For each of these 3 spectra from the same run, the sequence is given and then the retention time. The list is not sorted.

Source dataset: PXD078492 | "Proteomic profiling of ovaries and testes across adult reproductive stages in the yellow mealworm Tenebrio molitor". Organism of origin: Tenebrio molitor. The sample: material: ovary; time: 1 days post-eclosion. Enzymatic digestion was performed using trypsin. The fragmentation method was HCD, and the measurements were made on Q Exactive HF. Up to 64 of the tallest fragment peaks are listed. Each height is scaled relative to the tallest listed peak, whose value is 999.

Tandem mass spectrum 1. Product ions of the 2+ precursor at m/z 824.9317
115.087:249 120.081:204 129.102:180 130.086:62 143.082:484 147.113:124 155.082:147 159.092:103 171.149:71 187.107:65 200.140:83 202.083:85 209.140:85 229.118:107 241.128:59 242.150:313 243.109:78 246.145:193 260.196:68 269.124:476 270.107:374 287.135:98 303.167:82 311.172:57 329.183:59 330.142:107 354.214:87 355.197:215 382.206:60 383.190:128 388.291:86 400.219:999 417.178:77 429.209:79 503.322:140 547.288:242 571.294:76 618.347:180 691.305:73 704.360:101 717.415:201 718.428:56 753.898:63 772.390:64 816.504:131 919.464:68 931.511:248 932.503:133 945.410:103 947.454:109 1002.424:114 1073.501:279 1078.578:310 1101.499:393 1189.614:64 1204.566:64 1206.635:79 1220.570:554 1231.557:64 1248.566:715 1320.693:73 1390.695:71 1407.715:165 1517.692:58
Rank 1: (+43.01)-VVSNQFDVVDDKIK
How sure: 85%
Runners-up: something unlisted [15%]
Labelled peaks: a1 = 115.09; imm(F) = 120.08; y1-H2O = 129.10; y1-NH3 = 130.09; b1 = 143.08; y1 = 147.11; b2 = 242.15; y2 = 260.20; b3-H2O = 311.17; b3 = 329.18; int. SNQ = 330.14; y3 = 388.29; int. VSNQ = 429.21; y4 = 503.32; y5 = 618.35; y12²⁺ = 704.36; y6 = 717.42; y13²⁺ = 753.90; y8 = 931.51; y9 = 1078.58; y10-NH3 = 1189.61; y10 = 1206.64; y11 = 1320.69; y12-NH3 = 1390.70; y12 = 1407.72
Recorded at 96.2 min

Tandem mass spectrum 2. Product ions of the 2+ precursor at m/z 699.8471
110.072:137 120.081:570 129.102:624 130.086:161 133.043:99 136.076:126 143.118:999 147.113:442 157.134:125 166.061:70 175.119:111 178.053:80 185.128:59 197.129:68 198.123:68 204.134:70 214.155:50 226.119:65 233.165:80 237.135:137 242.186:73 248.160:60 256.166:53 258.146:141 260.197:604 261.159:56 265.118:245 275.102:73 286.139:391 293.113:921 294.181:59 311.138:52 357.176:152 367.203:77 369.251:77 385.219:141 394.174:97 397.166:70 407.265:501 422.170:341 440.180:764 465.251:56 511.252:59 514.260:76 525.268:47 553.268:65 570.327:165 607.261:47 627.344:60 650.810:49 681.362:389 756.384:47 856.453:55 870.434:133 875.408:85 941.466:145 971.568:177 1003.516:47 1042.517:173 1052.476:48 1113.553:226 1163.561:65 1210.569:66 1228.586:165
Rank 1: (+57.02)-IDATANELEHTK
How sure: 85%
Runners-up: something unlisted [15%]
Labelled peaks: imm(H) = 110.07; y1-H2O = 129.10; y1-NH3 = 130.09; a1 = 143.12; y1 = 147.11; y2 = 248.16; a2 = 258.15; b2 = 286.14; b3 = 357.18; y3-H2O = 367.20; y3 = 385.22; b5-H2O = 511.25; y4 = 514.26; y5 = 627.34; y6 = 756.38; y7 = 870.43; y8 = 941.47; y9 = 1042.52; y10 = 1113.55; y11-H2O = 1210.57; y11 = 1228.59
Recorded at 36.4 min

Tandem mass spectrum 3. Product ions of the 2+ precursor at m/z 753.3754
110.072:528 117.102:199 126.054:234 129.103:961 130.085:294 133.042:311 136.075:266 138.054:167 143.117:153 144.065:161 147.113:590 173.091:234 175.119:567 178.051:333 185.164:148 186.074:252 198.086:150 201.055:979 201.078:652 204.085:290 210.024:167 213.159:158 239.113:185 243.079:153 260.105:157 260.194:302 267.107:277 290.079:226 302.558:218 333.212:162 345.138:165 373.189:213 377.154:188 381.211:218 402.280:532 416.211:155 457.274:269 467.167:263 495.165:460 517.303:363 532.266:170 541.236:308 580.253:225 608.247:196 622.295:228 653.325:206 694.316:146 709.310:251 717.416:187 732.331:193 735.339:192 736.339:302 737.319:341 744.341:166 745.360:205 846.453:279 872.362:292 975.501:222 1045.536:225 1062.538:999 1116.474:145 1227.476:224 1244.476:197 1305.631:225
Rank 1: AESGVSEESLN(+0.98)KVR
How sure: 98%
Labelled peaks: a2 = 173.09; y1 = 175.12; b4 = 345.14; y3 = 402.28; y4 = 517.30; y12²⁺ = 653.33; y6 = 717.42; y7 = 846.45; y8 = 975.50; y9 = 1062.54; y12 = 1305.63
Recorded at 30.3 min